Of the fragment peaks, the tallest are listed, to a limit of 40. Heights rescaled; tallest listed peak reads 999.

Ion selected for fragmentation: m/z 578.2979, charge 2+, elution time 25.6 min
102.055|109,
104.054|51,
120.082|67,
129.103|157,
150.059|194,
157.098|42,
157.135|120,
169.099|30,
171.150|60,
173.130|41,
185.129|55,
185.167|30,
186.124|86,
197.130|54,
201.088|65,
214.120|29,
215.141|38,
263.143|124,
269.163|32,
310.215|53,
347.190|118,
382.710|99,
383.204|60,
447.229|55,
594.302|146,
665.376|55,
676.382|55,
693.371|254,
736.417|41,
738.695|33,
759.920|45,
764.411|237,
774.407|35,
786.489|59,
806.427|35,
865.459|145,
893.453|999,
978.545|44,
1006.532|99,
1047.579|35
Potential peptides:
1. RPEPNVAEIM (secure)
Elemental formula: C49H82N14O16S | Precursor mass error: +5.1 ppm | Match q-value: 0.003 | Observed mass: 1154.581 Da | Cleavage: one end was not made by the enzyme
Peak labels:
102.055|109 imm. E,
104.054|51 imm. M,
120.082|67 unknown,
129.103|157 unknown,
150.059|194 y1,
157.098|42 unknown,
157.135|120 unknown,
169.099|30 unknown,
171.150|60 unknown,
173.130|41 unknown,
185.129|55 unknown,
185.167|30 unknown,
186.124|86 int(NV-CO),
197.130|54 unknown,
201.088|65 int(AE),
214.120|29 int(NV),
215.141|38 unknown,
263.143|124 y2,
269.163|32 unknown,
310.215|53 unknown,
347.190|118 b6^2,
382.710|99 b7^2,
383.204|60 b3,
447.229|55 b8^2,
594.302|146 b5,
665.376|55 a6,
676.382|55 unknown,
693.371|254 b6,
736.417|41 a7,
738.695|33 unknown,
759.920|45 unknown,
764.411|237 b7,
774.407|35 unknown,
786.489|59 unknown,
806.427|35 unknown,
865.459|145 a8,
893.453|999 b8,
978.545|44 a9,
1006.532|99 b9,
1047.579|35 unknown

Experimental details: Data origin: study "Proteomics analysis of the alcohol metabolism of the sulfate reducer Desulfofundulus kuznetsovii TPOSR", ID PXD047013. Taxon: Desulfofundulus sp. TPOSR. Peptides were generated by digestion with trypsin. MS2 spectra: HCD, acquired on Orbitrap Exploris 480.